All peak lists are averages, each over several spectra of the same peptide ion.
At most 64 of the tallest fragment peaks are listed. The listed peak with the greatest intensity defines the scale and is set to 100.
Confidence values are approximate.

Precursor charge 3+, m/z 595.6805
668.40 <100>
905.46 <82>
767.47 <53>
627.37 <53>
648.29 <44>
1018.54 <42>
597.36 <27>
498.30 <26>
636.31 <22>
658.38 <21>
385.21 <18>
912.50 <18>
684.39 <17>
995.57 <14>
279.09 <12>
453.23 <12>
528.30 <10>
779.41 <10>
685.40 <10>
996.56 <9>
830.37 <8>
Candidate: KQLTGVYDLVAVLTHK (99%)
Chemical formula: C82H137N21O23
Calculated monoisotopic mass: 1784.0196 Da
Residues the ladder does not order: K1-G5, T14-K16
Peak annotations:
385.21: y3
498.30: y4
597.36: y5
668.40: y6
767.47: y7
995.57: y9
528.30: b5
627.37: b6
905.46: b8
453.23: b8^2
1018.54: b9
279.09: internal YD

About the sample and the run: The biological material was derived from Zea mays. The technique used to fragment the peptides was CID.